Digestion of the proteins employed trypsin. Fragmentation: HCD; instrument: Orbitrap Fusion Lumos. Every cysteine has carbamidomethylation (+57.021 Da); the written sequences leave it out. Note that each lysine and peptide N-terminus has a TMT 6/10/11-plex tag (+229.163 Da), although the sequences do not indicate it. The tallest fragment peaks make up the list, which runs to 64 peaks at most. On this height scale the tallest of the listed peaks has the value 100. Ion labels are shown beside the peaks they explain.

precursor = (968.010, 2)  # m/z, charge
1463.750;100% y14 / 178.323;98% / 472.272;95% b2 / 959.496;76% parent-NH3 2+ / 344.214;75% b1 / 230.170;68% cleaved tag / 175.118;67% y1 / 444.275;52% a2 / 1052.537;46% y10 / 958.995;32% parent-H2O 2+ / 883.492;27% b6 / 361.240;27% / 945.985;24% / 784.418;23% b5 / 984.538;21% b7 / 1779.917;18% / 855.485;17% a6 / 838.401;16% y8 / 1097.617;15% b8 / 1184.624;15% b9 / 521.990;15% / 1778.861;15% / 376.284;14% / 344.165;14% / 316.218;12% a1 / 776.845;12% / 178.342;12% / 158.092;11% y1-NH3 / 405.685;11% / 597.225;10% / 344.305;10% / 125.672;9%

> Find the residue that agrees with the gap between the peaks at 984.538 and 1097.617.
The gap amounts to 113.079; the matching residue is leucine or isoleucine (L/I) at residue mass 113.084.

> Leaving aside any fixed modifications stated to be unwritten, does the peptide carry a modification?
None to report.

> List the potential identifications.
NQPTNVTLSSGFVADR
Confidence: 99%

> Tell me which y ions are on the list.
y1, y8, y10 and y14.